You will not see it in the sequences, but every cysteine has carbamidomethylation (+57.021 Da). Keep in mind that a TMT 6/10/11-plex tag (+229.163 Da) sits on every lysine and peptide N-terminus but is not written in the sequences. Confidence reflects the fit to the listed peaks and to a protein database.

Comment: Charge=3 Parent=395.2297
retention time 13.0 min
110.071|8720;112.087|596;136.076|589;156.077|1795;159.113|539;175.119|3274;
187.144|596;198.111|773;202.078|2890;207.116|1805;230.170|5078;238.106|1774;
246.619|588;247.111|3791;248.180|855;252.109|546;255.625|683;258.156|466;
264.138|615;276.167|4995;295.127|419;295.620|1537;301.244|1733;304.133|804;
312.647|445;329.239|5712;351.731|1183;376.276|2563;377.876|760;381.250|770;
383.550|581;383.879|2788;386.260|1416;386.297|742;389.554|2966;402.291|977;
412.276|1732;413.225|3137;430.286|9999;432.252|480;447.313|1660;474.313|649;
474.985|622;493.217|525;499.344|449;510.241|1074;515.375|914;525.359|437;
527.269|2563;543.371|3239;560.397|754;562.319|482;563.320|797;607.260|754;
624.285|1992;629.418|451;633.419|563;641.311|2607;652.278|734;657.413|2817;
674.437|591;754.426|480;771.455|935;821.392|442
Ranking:
* VTLNNHTR | high, 99%
PTMs: only the fixed ones
Elemental formula: C47[13C]4H87N16[15N]O15
Calculated monoisotopic mass: 1182.6672 Da
Precursor mass error: +0.1 ppm
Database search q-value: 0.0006
Measured neutral mass: 1182.667 Da
Order not fixed by the main ion series: none
Assigned peaks:
mz,ion
175.119,y1
276.167,y2
413.225,y3
207.116,y3++
527.269,y4
264.138,y4++
641.311,y5
329.239,b1
430.286,b2
543.371,b3
657.413,b4
771.455,b5
258.156,y2-H2O
198.111,y3-H2O++
510.241,y4-NH3
255.625,y4-NH3++
624.285,y5-NH3
312.647,y5-NH3++
412.276,b2-H2O
525.359,b3-H2O
754.426,b5-NH3
301.244,a1
402.291,a2
515.375,a3
629.418,a4
389.554,precursor-NH3+++
252.109,internal-NH
110.071,H immonium
112.087,R-NH3 immonium
230.170,tag ion

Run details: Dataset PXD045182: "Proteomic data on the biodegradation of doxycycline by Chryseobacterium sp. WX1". The sample was prepared from Chryseobacterium sp. P567. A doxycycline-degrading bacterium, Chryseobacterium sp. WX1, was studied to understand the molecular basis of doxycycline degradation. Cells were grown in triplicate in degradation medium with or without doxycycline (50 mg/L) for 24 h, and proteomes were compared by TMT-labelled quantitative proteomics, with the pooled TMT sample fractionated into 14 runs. Sample conditions: strain: WX1; material: cells; time: 24 h; medium: doxycycline degradation medium. Digestion: trypsin. Measured on Orbitrap Exploris 480 (HCD).